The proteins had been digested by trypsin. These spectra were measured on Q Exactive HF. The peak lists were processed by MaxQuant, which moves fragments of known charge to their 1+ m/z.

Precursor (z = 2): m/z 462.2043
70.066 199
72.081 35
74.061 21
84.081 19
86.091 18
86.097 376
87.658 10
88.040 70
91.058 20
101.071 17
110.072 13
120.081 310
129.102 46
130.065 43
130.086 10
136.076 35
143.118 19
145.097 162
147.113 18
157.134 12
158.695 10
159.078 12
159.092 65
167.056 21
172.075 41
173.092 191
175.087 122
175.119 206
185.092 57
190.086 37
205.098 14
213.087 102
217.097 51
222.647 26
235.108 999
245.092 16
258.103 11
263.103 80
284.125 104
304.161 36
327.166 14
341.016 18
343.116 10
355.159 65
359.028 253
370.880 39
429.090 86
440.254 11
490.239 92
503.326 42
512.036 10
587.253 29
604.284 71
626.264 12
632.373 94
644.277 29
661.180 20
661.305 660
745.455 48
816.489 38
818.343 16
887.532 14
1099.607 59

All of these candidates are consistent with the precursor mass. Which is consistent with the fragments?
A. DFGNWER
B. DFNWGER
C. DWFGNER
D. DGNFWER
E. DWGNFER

Option A, DFGNWER.

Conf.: 99%
Fragment ions: a1 at 88.040 | immonium F at 120.081 | immonium W at 159.092 | y1 at 175.119 | internal FG at 205.098 | a2 at 235.108 | b2-H2O at 245.092 | b2 at 263.103 | y2 at 304.161 | y3 at 490.239 | y4-NH3 at 587.253 | y4 at 604.284 | y5-NH3 at 644.277 | y5 at 661.305